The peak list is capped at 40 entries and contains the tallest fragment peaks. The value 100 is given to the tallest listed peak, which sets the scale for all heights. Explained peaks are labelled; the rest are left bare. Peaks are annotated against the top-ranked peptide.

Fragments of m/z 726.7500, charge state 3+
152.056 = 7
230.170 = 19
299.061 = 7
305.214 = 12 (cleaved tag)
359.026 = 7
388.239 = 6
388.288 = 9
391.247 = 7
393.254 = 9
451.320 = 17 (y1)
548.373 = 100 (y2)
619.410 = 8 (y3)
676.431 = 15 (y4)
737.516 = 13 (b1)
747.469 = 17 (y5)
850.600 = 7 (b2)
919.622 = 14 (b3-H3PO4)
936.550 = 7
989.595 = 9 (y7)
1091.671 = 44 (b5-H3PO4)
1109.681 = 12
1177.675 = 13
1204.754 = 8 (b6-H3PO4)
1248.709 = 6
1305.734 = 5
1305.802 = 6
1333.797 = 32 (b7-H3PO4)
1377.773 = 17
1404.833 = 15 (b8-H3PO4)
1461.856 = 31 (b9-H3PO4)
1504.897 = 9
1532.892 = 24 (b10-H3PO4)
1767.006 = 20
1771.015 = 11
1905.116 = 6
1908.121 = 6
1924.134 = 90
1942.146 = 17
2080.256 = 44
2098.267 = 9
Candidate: [TMTpro]-K[TMTpro]LS[Phospho]GDLEAGAPK[TMTpro]
Estimated probability: 99%
Mods: a TMTpro tag on the N-terminus, a TMTpro tag on K1, phosphorylation on S3 and a TMTpro tag on K12
Calculated monoisotopic mass: 2177.2279 Da
Bond coverage: 8 of 11
Source protein: Treacle protein (Tcof1, O08784)
Residues: 1189-1200
Organism: Mus musculus

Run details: Derived from Mus musculus. Sample conditions: material: chondrocytes; extract: phosphopeptide enriched (Fe-NTA); fraction: 02. For digestion, trypsin was used. Instrument: Orbitrap Fusion Lumos.